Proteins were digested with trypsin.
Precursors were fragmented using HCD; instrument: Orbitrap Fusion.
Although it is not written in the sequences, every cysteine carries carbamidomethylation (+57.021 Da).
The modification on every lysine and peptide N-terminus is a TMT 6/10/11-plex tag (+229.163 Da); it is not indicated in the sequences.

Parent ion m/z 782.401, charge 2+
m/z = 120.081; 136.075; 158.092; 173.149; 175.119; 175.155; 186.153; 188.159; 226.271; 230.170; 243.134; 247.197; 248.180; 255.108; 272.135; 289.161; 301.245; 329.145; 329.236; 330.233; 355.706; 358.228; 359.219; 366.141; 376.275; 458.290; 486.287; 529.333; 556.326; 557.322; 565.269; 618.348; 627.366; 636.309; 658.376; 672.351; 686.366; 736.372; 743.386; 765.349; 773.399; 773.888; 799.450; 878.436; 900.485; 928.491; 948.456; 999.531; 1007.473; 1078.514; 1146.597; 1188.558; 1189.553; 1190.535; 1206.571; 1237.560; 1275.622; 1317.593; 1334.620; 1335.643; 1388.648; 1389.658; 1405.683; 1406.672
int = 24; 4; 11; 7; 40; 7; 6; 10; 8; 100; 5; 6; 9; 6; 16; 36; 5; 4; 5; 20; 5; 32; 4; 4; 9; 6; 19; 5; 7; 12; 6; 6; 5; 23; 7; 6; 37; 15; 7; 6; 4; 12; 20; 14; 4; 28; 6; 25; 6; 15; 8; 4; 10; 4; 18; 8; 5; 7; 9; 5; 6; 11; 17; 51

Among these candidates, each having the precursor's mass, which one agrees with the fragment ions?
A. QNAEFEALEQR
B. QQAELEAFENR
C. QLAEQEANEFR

Choice B, QQAELEAFENR. How many b and y ions match? 6 for A, 17 for B and 10 for C.

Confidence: 99%
Ion assignments:
y1 175.119
y2 289.161
y4 565.269
y5 636.309
y6 765.349
y7 878.436
y8 1007.473
y9 1078.514
y10 1206.571
b1 358.228
b2 486.287
b3 557.322
b4 686.366
b5 799.450
b6 928.491
b7 999.531
b8 1146.597
y1-NH3 158.092
y2-NH3 272.135
y10-H2O 1188.558
y10-NH3 1189.553
a1 330.233
a2 458.290
a3 529.333
parent-H2O 2+ 773.399
parent-NH3 2+ 773.888
internal EL 243.134
internal QAE 329.145
imm F 120.081
whole tag 230.170